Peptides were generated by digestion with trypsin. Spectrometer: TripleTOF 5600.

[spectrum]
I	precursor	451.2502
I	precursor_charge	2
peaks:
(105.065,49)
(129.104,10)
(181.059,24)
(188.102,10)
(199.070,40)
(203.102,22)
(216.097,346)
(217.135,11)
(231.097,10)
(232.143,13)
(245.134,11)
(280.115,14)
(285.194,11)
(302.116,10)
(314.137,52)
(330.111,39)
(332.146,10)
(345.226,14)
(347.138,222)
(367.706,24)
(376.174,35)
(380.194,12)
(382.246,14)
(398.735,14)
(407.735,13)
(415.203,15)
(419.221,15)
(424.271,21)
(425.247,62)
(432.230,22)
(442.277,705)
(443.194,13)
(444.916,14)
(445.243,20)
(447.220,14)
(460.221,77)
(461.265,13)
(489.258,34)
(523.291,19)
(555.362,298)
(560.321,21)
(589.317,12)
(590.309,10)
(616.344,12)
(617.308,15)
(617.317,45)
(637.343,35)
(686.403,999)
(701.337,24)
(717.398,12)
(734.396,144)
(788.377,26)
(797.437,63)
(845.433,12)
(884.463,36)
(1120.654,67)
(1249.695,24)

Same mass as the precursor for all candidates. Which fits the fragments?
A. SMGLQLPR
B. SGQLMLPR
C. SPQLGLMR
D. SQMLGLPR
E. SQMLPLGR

E
Looking at matched b and y ions, we get 1 for A, 1 for B, 2 for C, 7 for D and 9 for E.

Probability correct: 0.99
Assigned peaks: y6 at 686.403 | y4 at 442.277 | b2 at 216.097 | y5 at 555.362 | b3 at 347.138 | b4 at 460.221 | y7-NH3 at 797.437 | y4-NH3 at 425.247 | b2-NH3 at 199.070 | b3-NH3 at 330.111 | a4 at 432.230 | y3 at 345.226 | y2 at 232.143 | b4-NH3 at 443.194 | y7^2 at 407.735 | internal ML-CO at 217.135 | internal ML at 245.134 | a2 at 188.102